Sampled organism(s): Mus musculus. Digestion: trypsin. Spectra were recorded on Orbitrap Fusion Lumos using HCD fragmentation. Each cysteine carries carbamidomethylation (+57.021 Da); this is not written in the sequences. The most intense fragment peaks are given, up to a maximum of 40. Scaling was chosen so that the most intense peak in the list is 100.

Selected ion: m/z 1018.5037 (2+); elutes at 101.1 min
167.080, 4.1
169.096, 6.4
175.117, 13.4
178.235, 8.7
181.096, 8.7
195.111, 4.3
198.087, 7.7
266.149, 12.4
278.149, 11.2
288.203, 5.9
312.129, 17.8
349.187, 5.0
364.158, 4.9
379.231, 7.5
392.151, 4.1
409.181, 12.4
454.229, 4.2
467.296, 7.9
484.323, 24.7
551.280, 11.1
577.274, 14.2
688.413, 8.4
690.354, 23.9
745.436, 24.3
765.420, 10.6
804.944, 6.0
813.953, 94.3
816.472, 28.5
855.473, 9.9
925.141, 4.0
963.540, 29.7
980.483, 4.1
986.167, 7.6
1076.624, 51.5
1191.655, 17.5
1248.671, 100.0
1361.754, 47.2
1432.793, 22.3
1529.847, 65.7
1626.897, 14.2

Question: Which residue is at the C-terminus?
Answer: Arginine (R)

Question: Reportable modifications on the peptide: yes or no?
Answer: Yes, phosphorylation on T4.

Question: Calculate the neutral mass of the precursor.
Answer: 2034.993 Da, i.e. (m/z − 1.00728) × 2.

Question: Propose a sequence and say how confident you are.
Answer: GGNT[Phospho]PPALGDLFAGGFPVLR
P(correct): 0.99

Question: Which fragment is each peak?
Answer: 169.096 [internal-PA], 175.117 [y1], 195.111 [internal-PP], 266.149 [internal-PPA], 288.203 [y2], 312.129 [b4-H3PO4], 379.231 [internal-PPAL], 409.181 [b5-H3PO4], 454.229 [internal-PALGD], 467.296 [y4-NH3], 484.323 [y4], 551.280 [internal-PPALGD], 577.274 [b7-H3PO4], 688.413 [y6], 690.354 [b8-H3PO4], 745.436 [y7], 765.420 [y15++], 804.944 [y16-H2O++], 813.953 [y16++], 816.472 [y8], 855.473 [y17-H3PO4++], 963.540 [y9], 1076.624 [y10], 1191.655 [y11], 1248.671 [y12], 1361.754 [y13], 1432.793 [y14], 1529.847 [y15], 1626.897 [y16]

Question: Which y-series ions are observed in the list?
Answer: y1, y2, y4, y6, y7, y8, y9, y10, y11, y12, y13, y14, y15 and y16.

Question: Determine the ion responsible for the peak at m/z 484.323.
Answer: m/z 484.323 = y4; the last 4 residues (PVLR), charge 1+.

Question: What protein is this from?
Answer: WAS/WASL-interacting protein family member 3 (Wipf3, P0C7L0), residues 103 to 122.